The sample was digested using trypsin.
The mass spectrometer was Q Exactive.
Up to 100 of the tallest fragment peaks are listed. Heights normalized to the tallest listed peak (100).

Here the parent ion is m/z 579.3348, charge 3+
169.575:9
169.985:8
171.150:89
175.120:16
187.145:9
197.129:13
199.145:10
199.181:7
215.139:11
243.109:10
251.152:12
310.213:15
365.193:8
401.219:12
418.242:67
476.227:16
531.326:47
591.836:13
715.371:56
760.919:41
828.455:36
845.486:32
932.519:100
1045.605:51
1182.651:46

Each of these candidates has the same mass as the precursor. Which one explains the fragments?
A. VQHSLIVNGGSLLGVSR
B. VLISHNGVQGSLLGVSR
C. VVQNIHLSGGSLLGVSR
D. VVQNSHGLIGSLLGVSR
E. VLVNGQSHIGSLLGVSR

Answer: C (VVQNIHLSGGSLLGVSR). b and y ions matched in the spectrum: 5 for A, 3 for B, 8 for C, 4 for D and 3 for E.

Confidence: firm
Fragment matches:
171.150 a2+
175.120 y1+
199.145 b2+
243.109 internal-QN
251.152 internal-IH
365.193 internal-NIH
401.219 y4-NH3+
418.242 y4+
531.326 y5+
591.836 y12++
760.919 y15-NH3++
828.455 y9-NH3+
845.486 y9+
932.519 y10+
1045.605 y11+